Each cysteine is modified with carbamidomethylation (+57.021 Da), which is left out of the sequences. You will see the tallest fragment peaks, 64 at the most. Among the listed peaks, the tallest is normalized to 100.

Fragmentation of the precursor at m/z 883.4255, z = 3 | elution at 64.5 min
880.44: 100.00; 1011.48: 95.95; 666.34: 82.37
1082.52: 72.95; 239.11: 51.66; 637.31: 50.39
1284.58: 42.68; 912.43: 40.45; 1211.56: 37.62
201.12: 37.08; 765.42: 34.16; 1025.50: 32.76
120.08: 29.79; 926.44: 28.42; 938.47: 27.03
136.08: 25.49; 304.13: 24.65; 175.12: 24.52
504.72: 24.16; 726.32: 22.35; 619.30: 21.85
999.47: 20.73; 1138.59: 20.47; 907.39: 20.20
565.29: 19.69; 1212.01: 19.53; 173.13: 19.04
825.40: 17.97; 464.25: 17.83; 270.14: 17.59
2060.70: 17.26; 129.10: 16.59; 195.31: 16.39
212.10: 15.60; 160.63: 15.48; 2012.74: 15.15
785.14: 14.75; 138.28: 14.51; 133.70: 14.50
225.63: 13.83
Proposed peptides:
- LSPNYDHVVLGGGQEAMDVTTTSTR - very high
PTMs: none; Formula: C111H178N32O41S; Share of listed intensity explained: 56%; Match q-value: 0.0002; Protein: Eukaryotic translation initiation factor 3 subunit I (EIF3I, Q13347); Residues whose order the peaks leave open: L1-S2, P3-V8, G11-Q14, T22-T24
Ions assigned:
880.44,y(8)
1011.48,y(9)
666.34,y(6)
1082.52,y(10)
1211.56,y(11)
201.12,b(2)
765.42,y(7)
1025.50,b(9)
926.44,b(8)
136.08,immonium Y
175.12,y(1)
726.32,PNYDHV internal
1138.59,b(10)
565.29,y(5)
173.13,a(2)
464.25,y(4)
212.10,PN internal

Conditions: The sample was obtained from Homo sapiens. The sample: strain: SMS-CTR; material: rhabdomyosarcoma cell line; genotype: HRAS Q61K mutant; extract: multiplexed kinase inhibitor bead enrichment. The peptides result from digestion with trypsin. Instrument: Q Exactive HF; fragmentation: HCD.